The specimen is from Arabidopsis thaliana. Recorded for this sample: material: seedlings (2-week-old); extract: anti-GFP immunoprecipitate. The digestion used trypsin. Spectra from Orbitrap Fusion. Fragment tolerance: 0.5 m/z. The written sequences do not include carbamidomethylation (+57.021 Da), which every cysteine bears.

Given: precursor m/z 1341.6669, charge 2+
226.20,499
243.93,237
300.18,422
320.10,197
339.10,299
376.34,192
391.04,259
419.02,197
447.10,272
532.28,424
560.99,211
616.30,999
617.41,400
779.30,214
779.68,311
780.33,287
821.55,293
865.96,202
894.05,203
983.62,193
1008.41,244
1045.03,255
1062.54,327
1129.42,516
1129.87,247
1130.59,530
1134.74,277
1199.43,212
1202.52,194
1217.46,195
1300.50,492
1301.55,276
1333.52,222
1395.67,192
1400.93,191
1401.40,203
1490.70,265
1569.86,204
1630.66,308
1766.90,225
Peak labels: y3 391.04; y5 616.30; y6 779.68; y10 1199.43; y11 1300.50; y12 1401.40; y15 1766.90; b3 300.18; b4 447.10; a4 419.02; a5 532.28; precursor-NH3^2 1333.52; y5 13C 617.41; y11 13C 1301.55
Sequence: ALDFILGWHLDTTTFGDYPQIMK (confidence 98%)
PTMs: none
Bonds covered: 9 of 22
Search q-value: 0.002
Measured neutral mass: 2681.319 Da
Order not fixed by the main ion series: A1-D3, I5-W8, H9-D11, T14-D17, P19-Q20, I21-K23